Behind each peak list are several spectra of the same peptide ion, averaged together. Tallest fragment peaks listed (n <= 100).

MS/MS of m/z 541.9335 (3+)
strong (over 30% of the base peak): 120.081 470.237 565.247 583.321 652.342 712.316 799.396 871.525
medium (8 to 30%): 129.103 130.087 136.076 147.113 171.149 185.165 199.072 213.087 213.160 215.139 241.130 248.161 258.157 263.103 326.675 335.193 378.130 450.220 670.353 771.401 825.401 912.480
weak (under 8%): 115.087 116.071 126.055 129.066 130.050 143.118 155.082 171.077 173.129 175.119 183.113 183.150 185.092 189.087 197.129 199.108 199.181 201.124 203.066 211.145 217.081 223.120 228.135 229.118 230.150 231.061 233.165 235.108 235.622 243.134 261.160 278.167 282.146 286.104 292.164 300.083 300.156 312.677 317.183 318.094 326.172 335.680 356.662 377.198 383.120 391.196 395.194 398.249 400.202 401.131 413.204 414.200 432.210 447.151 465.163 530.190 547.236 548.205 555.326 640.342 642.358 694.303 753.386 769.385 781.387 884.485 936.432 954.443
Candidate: TRPDLSEIFDDSTK
Posterior probability: 99%
Modified residues: none
Calculated monoisotopic mass: 1622.7788 Da
Intensity explained: 80%
Cleavages seen: 11 of 13
Order not fixed by the main ion series: T1-R2, P3-D4
Fragment ions:
y2-NH3++: 116.071
immonium F: 120.081
y1-H2O: 129.103
y1-NH3: 130.087
y1: 147.113
internal ST-H2O: 171.077
internal LS-CO: 173.129
internal LS-H2O: 183.113
internal PD-CO: 185.092
internal ST: 189.087
internal SE-H2O: 199.072
internal LS: 201.124
internal DS: 203.066
internal PD: 213.087
internal EI-CO: 215.139
internal SE: 217.081
internal DL: 229.118
y2-H2O: 230.150
internal DD: 231.061
internal IF-CO: 233.165
internal FD-CO: 235.108
b4++: 235.622
b2-NH3: 241.130
internal EI: 243.134
y2: 248.161
b2: 258.157
internal IF: 261.160
internal FD: 263.103
b5++: 292.164
internal DDS-H2O: 300.083
y3-H2O: 317.183
internal DDS: 318.094
internal PDL: 326.172
b6-H2O++: 326.675
y3: 335.193
b6++: 335.680
y6++: 356.662
internal FDD: 378.130
b7-H2O++: 391.196
b7++: 400.202
y7++: 413.204
y4-H2O: 432.210
y4: 450.220
internal FDDS: 465.163
b4: 470.237
y5-H2O: 547.236
a5: 555.326
y5: 565.247
b5: 583.321
a6: 642.358
b6-H2O: 652.342
b6: 670.353
y6-H2O: 694.303
y6: 712.316
a7: 771.401
b7-H2O: 781.387
b7: 799.396
y7: 825.401
a8: 884.485
b8: 912.480
y8-H2O: 936.432
y8: 954.443

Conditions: The sample material stems from Escherichia coli. Fragmentation = HCD.